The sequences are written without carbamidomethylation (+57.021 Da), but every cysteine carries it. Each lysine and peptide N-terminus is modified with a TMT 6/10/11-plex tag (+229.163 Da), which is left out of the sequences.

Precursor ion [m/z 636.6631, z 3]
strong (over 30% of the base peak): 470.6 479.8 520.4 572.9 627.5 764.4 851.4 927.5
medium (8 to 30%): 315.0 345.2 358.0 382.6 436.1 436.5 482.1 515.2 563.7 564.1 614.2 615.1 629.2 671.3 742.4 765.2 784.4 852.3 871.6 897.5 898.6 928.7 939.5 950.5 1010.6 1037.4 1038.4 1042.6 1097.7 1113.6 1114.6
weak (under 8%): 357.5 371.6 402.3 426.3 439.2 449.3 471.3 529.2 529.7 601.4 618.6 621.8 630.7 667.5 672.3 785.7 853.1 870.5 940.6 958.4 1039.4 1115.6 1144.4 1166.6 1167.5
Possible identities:
  DHFIESVSPDIYTR | 0.99
Modifications: only the fixed ones
Formula: C83[13C]4H131N20[15N]O27
Share of listed intensity explained: 55%
Cleavage: one end was not made by the enzyme
Stretches of unproven order: D10-I11, Y12-R14
Interpreted peaks: b_3^2+ 315.0 | b_1 345.2 | b_4^2+ 371.6 | y_7^2+ 426.3 | b_5^2+ 436.5 | y_3 439.2 | b_6^2+ 479.8 | b_2 482.1 | b_7-H2O^2+ 520.4 | b_7^2+ 529.2 | b_8^2+ 572.9 | a_3 601.4 | b_3 629.2 | p-H2O^3+ 630.7 | y_5 667.5 | b_4 742.4 | y_6 764.4 | y_6 isotope 765.2 | y_7 851.4 | y_7 isotope 852.3 | b_5 871.6 | y_8 950.5 | b_6 958.4 | y_9 1037.4 | b_8 1144.4 | y_10 1166.6 | y_10 isotope 1167.5

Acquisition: Sampled organism(s): Escherichia coli. Conditions of this sample: strain: DH5-alpha; material: cell lysate digest; medium: LB broth. Digestion was done with trypsin. How were the spectra acquired? On Orbitrap Fusion, using CID. Expect fragment mass errors of up to 0.5 m/z.